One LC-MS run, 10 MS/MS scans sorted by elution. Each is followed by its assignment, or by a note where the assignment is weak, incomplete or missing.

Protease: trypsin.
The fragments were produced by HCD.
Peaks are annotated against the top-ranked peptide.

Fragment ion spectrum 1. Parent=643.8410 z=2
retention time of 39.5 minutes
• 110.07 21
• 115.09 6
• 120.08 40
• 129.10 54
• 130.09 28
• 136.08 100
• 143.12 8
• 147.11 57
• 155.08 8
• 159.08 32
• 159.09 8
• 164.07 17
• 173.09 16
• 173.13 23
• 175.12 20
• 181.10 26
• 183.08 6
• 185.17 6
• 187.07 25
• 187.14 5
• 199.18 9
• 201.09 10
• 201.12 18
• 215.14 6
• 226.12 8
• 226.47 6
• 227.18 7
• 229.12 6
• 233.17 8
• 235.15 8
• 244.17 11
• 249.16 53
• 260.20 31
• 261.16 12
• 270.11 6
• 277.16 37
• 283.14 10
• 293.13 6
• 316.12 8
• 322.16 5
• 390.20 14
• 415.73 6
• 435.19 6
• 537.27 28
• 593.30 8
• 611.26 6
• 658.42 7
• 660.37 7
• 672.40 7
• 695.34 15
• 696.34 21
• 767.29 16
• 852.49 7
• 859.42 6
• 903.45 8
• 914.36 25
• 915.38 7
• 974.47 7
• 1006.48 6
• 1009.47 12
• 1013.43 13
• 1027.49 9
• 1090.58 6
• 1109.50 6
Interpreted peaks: y1 147.11, y1-H2O 129.10, immonium F 120.08, y2 260.20, y1-NH3 130.09, immonium H 110.07, a2 173.09, b10-H2O 1009.47, b2 201.09, b10 1027.49, y8 852.49, y6 658.42, b2-H2O 183.08, b6-H2O 611.26, b3-H2O 270.11, b4 435.19
Potential peptides: {"EASFGHGILDIK": "about even", "EASFGHAVLDIK": "less likely"}
Different peptides fit this precursor.
Measured neutral mass: 1285.667 Da

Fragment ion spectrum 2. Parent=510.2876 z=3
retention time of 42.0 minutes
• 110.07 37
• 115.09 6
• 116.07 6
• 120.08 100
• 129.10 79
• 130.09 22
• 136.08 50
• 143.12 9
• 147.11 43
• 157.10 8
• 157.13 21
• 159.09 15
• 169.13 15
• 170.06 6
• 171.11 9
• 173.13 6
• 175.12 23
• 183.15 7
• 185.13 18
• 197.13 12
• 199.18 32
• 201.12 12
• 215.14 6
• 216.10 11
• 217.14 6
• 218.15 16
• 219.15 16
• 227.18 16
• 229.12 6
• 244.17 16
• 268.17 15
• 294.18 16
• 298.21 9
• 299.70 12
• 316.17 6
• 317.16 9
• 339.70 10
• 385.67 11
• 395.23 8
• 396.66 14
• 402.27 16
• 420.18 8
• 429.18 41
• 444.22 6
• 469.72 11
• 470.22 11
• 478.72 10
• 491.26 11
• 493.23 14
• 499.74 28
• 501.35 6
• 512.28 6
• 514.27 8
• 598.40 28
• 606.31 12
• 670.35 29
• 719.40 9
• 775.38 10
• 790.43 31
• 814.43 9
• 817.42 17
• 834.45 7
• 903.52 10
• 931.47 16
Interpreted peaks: immonium F 120.08, a2 129.10, y1 147.11, b6 670.35, y6 598.40, y1-NH3 130.09, b7 817.42, b8 931.47, y4 402.27, y2 218.15, int(PVA) 268.17, y6++ 299.70, y2-NH3 201.12, int(LRED) 514.27, b2 157.10, y5 501.35
Potential peptides: {"GVLREDFNPVAIAK": "more likely than not"}
Measured neutral mass: 1527.841 Da

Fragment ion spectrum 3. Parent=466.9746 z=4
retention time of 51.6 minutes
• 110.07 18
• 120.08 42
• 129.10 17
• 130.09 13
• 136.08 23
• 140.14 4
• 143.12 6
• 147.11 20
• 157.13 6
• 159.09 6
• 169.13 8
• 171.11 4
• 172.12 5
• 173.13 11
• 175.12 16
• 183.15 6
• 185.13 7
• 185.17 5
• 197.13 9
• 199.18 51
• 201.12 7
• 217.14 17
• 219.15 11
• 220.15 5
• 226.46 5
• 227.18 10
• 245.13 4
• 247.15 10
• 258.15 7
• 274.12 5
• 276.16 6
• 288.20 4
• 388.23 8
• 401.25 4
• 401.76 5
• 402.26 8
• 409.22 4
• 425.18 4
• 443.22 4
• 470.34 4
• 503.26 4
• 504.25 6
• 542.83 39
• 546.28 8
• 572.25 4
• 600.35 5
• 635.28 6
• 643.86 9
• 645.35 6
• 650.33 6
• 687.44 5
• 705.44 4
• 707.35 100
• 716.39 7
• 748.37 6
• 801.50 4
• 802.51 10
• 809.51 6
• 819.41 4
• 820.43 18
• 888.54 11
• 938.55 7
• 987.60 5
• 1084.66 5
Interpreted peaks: immonium F 120.08, immonium Y 136.08, immonium H 110.07, y1 175.12, y4 546.28, y6 716.39, y5 645.35, immonium W 159.09, b5 572.25, y7-NH3++ 443.22, y3 409.22, b4 425.18
Potential peptides: {"SEHAFYLDWAVHSFR": "highly likely"}
Precursor error: +0.0 ppm
Explained intensity: 21%
Measured neutral mass: 1863.869 Da
Order not shown by the fragments: S1-A4, Y6-W9, S13-F14

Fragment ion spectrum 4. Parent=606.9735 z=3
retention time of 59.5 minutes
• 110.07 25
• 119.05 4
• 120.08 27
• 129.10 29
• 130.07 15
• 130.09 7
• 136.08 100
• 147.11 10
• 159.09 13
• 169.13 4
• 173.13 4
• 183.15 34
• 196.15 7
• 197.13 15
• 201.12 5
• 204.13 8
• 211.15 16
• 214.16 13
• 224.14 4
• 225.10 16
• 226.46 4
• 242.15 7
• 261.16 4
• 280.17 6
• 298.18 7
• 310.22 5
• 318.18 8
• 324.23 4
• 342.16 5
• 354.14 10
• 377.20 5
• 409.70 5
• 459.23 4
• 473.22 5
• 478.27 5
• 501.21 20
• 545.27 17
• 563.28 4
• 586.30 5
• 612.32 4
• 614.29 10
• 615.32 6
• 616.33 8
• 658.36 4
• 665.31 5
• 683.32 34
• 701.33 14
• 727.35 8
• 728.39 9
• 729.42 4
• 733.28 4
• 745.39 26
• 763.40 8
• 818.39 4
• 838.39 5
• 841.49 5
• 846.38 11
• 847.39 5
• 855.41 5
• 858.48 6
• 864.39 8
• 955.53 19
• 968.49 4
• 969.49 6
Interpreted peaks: nothing assigned
Potential peptides: unidentified
Measured neutral mass: 1817.899 Da

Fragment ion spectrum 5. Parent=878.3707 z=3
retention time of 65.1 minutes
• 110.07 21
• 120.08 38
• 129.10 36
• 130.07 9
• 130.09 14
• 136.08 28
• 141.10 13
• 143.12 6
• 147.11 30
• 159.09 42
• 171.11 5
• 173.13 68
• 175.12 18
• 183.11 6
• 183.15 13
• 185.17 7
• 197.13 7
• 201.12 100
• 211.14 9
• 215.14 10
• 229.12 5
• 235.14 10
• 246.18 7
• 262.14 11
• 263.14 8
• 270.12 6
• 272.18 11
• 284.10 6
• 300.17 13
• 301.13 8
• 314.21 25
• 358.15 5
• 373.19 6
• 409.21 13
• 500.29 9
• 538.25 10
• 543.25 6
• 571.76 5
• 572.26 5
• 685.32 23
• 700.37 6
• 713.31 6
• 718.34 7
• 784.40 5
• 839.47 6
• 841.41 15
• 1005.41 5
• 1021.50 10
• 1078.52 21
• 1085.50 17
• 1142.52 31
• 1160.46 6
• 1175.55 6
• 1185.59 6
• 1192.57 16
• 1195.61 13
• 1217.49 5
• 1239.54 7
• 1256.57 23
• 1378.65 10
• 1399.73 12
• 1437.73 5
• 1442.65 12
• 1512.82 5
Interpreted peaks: nothing assigned
Potential peptides: no peptide assigned
Measured neutral mass: 2632.090 Da

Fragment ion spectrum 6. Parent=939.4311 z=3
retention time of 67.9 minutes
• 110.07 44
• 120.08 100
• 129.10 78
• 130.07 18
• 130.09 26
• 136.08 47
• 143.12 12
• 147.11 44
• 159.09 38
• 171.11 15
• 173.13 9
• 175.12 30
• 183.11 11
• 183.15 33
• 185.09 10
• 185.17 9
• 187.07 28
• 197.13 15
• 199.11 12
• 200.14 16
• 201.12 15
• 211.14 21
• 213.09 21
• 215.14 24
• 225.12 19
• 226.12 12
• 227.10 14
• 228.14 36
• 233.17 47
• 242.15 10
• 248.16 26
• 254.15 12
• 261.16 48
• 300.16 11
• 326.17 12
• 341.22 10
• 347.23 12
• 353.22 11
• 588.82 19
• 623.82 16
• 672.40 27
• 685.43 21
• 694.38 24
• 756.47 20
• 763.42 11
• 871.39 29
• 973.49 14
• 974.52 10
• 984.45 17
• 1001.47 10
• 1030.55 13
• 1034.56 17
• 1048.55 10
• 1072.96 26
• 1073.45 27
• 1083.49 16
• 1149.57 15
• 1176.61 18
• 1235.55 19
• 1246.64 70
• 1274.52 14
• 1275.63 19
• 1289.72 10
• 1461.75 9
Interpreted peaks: immonium F 120.08, y1-H2O 129.10, b2 261.16, a2 233.17, y1 147.11, immonium H 110.07, y6 672.40, y1-NH3 130.09, y2 248.16, b17++ 1072.96, b20++ 1235.55, y16++ 984.45, b9 1083.49, int(DPL) 326.17, y3 347.23
Potential peptides: {"LFIQTMDPDHEDRFDFDPLDVTK with a sodium ion in place of a proton (+21.982 Da) (unlocalised)": "less likely", "IFIQTMDPDHEDRFDFDPLDVTK and a sodium ion in place of a proton (+21.982 Da), position not fixed by the fragments": "less likely"}
I/L variants: identical fragment masses.
Measured neutral mass: 2815.271 Da

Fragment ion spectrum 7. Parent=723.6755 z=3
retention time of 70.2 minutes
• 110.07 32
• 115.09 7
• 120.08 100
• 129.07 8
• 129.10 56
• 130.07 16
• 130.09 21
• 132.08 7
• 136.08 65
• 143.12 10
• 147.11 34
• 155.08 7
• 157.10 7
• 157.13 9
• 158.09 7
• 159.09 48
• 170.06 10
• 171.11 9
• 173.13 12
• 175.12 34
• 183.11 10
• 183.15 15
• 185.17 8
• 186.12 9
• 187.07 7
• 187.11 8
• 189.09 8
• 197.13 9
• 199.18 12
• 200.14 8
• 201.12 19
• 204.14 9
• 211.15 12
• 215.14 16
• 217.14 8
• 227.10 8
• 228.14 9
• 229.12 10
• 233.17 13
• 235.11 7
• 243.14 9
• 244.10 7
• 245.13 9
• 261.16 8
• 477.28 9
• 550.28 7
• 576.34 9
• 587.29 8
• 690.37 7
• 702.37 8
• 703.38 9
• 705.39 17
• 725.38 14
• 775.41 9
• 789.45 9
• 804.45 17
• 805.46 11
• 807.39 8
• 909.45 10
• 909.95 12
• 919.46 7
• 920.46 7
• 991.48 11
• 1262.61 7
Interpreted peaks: nothing assigned
Potential peptides: unassigned
Measured neutral mass: 2168.005 Da

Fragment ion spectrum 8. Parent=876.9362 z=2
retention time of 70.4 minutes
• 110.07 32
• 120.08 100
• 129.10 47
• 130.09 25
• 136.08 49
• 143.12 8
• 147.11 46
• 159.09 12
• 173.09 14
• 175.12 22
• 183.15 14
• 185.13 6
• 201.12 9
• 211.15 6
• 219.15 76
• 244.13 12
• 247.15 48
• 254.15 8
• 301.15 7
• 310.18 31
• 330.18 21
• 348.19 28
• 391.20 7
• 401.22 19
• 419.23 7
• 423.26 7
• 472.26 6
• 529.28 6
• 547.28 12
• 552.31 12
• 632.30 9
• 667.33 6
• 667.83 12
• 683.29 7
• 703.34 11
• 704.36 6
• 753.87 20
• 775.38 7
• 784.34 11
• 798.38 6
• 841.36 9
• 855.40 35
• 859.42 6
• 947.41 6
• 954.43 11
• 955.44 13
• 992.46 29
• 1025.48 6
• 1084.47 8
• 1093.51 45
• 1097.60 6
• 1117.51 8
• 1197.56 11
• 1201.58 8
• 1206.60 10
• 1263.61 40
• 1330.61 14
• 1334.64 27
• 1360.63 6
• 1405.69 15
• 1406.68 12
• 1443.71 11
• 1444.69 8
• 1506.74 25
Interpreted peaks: immonium F 120.08, a2 219.15, immonium Y 136.08, b2 247.15, y1-H2O 129.10, y1 147.11, y9 1093.51, y11 1263.61, y7 855.40, immonium H 110.07, y2 310.18, y8 992.46, b3 348.19, y12 1334.64, y14 1506.74, y1-NH3 130.09, b3-H2O 330.18, y14++ 753.87, b4-H2O 401.22, y13 1405.69, b13 1330.61, int(TA) 173.09, int(TAA) 244.13, y4 552.31, y12++ 667.83, y13++ 703.34, b14 1443.71, y10 1206.60, int(VT) 201.12, b12 1201.58, y3 423.26, int(TAAG) 301.15, b4 419.23, y6 798.38, b6-H2O 529.28, y5 667.33, b5-H2O 472.26
Potential peptides: {"FVTAAGITHGMDELYK": "almost certain"}
Precursor error: +1.5 ppm
Explained intensity: 79%
Protein's organism: Aequorea victoria
Measured neutral mass: 1751.858 Da
Order not shown by the fragments: F1-V2

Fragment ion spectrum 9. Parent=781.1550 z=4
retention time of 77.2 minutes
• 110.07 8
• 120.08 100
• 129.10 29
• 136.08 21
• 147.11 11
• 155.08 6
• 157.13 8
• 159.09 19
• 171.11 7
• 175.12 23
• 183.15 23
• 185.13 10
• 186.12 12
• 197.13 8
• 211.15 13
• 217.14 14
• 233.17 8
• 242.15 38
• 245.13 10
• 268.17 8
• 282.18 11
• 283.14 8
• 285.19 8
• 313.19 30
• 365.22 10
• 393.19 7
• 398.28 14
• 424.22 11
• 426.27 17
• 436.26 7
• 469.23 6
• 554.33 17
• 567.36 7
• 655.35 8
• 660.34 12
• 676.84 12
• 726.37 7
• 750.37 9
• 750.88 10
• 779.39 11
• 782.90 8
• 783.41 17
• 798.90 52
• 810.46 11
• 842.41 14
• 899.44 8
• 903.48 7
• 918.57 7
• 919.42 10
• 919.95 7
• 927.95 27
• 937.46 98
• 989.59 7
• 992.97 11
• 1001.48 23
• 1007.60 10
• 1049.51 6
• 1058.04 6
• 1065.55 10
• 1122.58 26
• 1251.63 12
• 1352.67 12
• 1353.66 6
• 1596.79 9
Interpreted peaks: immonium F 120.08, y8 937.46, y14++ 798.90, b3 242.15, b4 313.19, y17++ 927.95, y10 1122.58, y18++ 1001.48, int(PI-CO) 183.15, y1 175.12, immonium Y 136.08, b5 426.27, b6 554.33, a5 398.28, y15++ 842.41, int(PI) 211.15, int(PFTEGK) 660.34, y12 1352.67, int(GK) 186.12, y12++ 676.84, y11 1251.63, y18-NH3++ 992.97, int(PIA) 282.18, b11 1007.60, y4-NH3++ 245.13, y13++ 13C 750.88, int(LA) 185.13, y9 1065.55, y14 1596.79, y13++ 750.37, int(LA-CO) 157.13, y16++ 899.44, a4 285.19, b11-H2O 989.59, y3 393.19, int(PIATAL) 567.36, y6 726.37, int(GL) 171.11, y8++ 469.23, y19-NH3++ 1049.51
Potential peptides: {"AGLALQPIATALFGNSPFTEGKPNGYLSMR": "more likely than not"}
Measured neutral mass: 3120.591 Da

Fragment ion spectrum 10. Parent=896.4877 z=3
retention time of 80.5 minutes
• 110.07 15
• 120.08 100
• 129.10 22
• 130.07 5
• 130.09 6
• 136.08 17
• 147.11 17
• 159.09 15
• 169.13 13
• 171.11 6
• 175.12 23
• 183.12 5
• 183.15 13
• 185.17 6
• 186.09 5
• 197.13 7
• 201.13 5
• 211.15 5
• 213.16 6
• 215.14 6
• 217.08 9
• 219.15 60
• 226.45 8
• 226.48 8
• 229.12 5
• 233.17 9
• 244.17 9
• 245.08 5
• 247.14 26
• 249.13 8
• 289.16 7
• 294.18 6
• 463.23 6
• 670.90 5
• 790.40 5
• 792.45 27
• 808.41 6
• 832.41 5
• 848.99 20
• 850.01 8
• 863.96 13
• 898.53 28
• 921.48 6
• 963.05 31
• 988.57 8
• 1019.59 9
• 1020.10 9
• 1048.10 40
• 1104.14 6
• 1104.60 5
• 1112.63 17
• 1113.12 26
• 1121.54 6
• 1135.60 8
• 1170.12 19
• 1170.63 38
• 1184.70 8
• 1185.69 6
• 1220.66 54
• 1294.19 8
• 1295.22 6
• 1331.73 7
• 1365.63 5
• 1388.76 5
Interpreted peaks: immonium F 120.08, a2 219.15, y22++ 1220.66, y19++ 1048.10, y21++ 13C 1170.63, y17++ 963.05, y16++ 898.53, y14++ 792.45, b2 247.14, y1 175.12, y15++ 848.99, y21++ 1170.12, y20++ 1112.63, immonium W 159.09, int(PV-CO) 169.13, y18++ 1019.59, int(TD) 217.08, int(FT) 249.13, y23++ 1294.19, y9 988.57, y11 1184.70, int(PV) 197.13, int(PVP) 294.18, b4 463.23, int(VL) 213.16, int(GL) 171.11, int(VL-CO) 185.17, int(LS-H2O) 183.12, y12++ 670.90, int(LS) 201.13, int(EV) 229.12, int(DE) 245.08
Potential peptides: {"VFTDEGLEVLGWRPVPFNLSVVGR isolated at M+1": "almost certain"}
Explained intensity: 69%
Measured neutral mass: 2686.441 Da (M+1 peak)
Order not shown by the fragments: G11-W12, P14-V15, P16-G23